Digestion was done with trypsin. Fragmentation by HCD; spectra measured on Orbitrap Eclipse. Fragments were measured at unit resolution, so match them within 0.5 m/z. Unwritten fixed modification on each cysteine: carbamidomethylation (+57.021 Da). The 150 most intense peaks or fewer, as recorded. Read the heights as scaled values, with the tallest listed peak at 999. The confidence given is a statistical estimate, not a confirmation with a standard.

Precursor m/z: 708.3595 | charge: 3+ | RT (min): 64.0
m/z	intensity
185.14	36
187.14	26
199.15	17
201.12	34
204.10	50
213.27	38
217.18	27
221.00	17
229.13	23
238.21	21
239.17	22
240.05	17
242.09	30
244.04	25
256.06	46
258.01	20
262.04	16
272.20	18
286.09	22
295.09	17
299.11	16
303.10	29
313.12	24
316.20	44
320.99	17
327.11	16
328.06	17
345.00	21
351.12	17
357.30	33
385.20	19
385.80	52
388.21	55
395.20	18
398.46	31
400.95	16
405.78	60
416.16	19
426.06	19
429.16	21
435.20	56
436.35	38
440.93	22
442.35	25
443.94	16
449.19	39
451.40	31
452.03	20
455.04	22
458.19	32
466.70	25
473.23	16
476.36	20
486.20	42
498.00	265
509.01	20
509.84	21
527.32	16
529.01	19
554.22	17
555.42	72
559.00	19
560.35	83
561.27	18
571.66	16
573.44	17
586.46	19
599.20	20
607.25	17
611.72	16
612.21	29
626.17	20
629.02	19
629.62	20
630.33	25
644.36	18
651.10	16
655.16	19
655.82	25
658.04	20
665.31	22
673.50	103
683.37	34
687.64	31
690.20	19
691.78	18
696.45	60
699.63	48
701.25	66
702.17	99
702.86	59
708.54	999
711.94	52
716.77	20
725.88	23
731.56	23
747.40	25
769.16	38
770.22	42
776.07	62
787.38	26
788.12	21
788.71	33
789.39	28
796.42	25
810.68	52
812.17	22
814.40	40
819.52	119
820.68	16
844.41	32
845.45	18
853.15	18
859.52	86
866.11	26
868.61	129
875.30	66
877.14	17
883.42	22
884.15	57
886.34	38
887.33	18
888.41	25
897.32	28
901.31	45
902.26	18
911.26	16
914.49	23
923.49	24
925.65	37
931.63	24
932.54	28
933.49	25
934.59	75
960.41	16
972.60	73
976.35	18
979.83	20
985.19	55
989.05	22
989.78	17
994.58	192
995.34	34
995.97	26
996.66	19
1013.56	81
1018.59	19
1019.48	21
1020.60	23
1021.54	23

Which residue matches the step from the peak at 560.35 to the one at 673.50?
The observed gap, 113.15, agrees with the residue mass of leucine or isoleucine (L/I), 113.08.

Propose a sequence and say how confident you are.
{"PGTTESGALSLDPSHIGDLQK": "very strong"}

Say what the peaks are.
- 256.06: b3
- 357.30: b4
- 388.21: y3
- 451.40: b10²⁺
- 486.20: b5
- 498.00: y9²⁺
- 560.35: y5
- 561.27: y5 13C
- 573.44: b6
- 630.33: b7
- 673.50: y6
- 683.37: b8-H2O
- 701.25: b8
- 711.94: y13²⁺
- 725.88: b15²⁺
- 747.40: y14²⁺
- 776.07: y15²⁺
- 796.42: b9-H2O
- 814.40: b9
- 819.52: y16²⁺
- 859.52: b18-H2O²⁺
- 868.61: b18²⁺
- 884.15: y17²⁺
- 897.32: y8
- 934.59: y18²⁺
- 985.19: y19²⁺
- 989.05: b20²⁺
- 994.58: y9
- 1013.56: y20²⁺

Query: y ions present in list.
y3, y5, y6, y8, y9, y13, y14, y15, y16, y17, y18, y19 and y20.